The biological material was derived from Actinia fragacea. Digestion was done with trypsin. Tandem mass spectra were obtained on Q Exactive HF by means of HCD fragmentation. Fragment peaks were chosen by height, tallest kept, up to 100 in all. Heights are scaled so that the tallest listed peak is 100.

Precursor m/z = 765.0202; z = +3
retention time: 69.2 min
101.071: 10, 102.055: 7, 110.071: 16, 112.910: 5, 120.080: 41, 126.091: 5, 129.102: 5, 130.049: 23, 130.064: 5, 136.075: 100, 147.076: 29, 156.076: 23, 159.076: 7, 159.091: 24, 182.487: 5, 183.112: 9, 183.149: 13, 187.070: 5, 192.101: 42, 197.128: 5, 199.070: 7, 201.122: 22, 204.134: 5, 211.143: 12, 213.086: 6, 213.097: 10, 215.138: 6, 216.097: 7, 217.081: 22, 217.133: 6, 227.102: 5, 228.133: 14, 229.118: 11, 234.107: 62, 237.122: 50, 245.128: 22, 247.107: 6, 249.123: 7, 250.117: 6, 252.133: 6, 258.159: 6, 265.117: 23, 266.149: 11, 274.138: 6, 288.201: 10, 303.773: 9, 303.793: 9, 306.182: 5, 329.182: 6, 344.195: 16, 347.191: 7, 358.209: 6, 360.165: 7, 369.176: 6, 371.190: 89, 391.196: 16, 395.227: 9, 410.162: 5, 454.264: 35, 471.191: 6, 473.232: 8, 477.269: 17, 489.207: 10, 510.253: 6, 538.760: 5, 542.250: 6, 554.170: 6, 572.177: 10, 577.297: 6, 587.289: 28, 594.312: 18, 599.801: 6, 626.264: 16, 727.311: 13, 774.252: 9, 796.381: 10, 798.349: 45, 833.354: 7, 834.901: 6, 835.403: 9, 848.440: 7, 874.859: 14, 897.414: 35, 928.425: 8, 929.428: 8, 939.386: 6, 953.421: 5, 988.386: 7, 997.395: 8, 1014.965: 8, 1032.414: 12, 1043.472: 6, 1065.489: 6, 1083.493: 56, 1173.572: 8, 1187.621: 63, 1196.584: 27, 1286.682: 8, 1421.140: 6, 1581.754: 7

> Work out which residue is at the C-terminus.
That is histidine (H).

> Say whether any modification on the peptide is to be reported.
No modifications to list.

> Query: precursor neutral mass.
Applying (m/z − 1.00728) × 3 yields 2292.039 Da.

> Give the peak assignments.
156.076 [y1], 213.097 [y2], 360.165 [y3], 489.207 [y4], 626.264 [y5], 727.311 [y6], 798.349 [y7], 897.414 [y8], 1083.493 [y9], 542.250 [y9++], 1196.584 [y10], 1581.754 [y14], 834.901 [y15++], 1014.965 [y19++], 1065.489 [y20++], 265.117 [b2], 471.191 [y4-H2O], 247.107 [b2-H2O], 237.122 [a2], 329.182 [internal TNL], 102.055 [imm E], 110.071 [imm H], 120.080 [imm F], 136.075 [imm Y], 159.091 [imm W], 835.403 [y15++ 13C]

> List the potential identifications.
YTDGTSSGTNLLWVATHEFGH (prob. 99%)

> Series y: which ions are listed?
y1, y2, y3, y4, y5, y6, y7, y8, y9, y10, y14, y15, y19 and y20.

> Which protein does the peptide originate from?
Hatching enzyme-like (LOC116291176, A0A6P8HCJ8, Actinia tenebrosa), residues 196 to 216 (shared; other genes: 1).

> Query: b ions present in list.
b2.